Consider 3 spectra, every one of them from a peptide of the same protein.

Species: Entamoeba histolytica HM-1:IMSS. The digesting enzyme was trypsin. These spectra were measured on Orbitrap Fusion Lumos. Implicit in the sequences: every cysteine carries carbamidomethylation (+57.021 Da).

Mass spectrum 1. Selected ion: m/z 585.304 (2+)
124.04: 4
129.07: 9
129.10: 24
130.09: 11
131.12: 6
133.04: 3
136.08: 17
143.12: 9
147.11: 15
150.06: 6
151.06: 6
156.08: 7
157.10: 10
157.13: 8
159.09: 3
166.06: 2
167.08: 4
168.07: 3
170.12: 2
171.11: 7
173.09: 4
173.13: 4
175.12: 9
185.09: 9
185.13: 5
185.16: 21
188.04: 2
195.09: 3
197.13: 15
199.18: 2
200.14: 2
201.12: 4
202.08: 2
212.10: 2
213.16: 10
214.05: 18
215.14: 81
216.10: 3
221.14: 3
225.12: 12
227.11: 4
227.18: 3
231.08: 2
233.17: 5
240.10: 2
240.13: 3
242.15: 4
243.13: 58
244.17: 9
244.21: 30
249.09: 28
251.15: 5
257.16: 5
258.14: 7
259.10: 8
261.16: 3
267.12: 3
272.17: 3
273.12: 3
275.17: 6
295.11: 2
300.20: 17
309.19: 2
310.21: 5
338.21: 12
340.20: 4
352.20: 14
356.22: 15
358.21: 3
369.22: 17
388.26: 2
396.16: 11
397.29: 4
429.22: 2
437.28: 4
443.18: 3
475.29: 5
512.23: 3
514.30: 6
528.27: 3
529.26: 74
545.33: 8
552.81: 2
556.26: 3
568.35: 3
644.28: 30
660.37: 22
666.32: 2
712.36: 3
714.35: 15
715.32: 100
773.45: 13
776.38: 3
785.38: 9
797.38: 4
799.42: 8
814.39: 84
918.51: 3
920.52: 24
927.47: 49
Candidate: EIIVADCPPR (99%)
Peak identities:
175.12,y1
272.17,y2
369.22,y3
529.26,y4
644.28,y5
715.32,y6
814.39,y7
927.47,y8
243.13,b2
356.22,b3
352.20,y3-NH3
512.23,y4-NH3
225.12,b2-H2O
338.21,b3-H2O
437.28,b4-H2O
215.14,a2
143.12,int VA-CO
171.11,int VA
185.16,int IV-CO
199.18,int II-CO
213.16,int IV
227.18,int II
133.04,imm C(cam)

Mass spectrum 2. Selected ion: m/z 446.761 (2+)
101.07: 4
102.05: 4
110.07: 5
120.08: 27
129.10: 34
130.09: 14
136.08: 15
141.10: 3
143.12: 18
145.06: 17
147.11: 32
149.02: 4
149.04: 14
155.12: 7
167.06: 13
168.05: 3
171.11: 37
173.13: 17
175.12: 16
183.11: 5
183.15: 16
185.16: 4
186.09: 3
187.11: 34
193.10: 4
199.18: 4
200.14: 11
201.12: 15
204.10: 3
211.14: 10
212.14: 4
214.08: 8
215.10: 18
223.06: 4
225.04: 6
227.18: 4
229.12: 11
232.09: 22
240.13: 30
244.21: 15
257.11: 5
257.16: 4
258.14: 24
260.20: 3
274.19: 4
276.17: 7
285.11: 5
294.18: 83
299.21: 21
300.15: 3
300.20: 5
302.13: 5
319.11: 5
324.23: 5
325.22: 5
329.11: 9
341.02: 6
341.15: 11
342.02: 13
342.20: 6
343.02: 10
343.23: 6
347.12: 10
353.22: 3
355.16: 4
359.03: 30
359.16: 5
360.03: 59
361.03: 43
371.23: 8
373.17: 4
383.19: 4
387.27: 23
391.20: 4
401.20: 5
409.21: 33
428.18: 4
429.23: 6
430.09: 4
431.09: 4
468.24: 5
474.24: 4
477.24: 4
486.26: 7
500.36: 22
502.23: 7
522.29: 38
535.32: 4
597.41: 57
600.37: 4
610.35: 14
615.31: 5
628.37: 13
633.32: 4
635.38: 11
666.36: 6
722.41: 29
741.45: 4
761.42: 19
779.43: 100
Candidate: IGSIIDFK (99%)
Peak identities:
147.11,y1
294.18,y2
409.21,y3
522.29,y4
635.38,y5
722.41,y6
779.43,y7
171.11,b2
258.14,b3
371.23,b4
129.10,y1-H2O
130.09,y1-NH3
276.17,y2-H2O
391.20,y3-H2O
761.42,y7-H2O
240.13,b3-H2O
353.22,b4-H2O
143.12,a2
343.23,a4
342.20,int IID
429.23,int SIID
120.08,imm F

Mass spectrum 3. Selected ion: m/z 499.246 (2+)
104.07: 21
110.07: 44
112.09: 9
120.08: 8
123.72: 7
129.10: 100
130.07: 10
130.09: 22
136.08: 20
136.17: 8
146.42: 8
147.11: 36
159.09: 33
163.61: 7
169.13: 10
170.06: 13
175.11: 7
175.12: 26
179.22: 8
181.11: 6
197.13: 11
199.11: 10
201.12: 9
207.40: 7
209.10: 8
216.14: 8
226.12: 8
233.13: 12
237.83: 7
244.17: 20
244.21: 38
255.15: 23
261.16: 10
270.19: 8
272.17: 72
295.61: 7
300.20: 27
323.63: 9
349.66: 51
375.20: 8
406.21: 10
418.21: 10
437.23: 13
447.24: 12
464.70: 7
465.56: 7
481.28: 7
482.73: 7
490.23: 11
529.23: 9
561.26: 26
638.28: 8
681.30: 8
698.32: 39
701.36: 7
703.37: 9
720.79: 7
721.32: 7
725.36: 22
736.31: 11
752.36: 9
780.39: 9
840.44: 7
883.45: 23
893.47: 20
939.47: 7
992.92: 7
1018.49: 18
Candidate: WLHADNNK (99%)
Peak identities:
147.11,y1
261.16,y2
375.20,y3
490.23,y4
561.26,y5
698.32,y6
349.66,y6^2+
406.21,y7^2+
437.23,b3
129.10,y1-H2O
130.09,y1-NH3
681.30,y6-NH3
272.17,a2
110.07,imm H
159.09,imm W

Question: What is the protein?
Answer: Leucine-rich repeat containing protein (EHI_073580, C4LXL8).

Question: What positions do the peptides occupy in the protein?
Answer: WLHADNNK (131-138), EIIVADCPPR (312-321), IGSIIDFK (350-357).

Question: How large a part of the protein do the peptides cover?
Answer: 26 out of 504 residues (5%).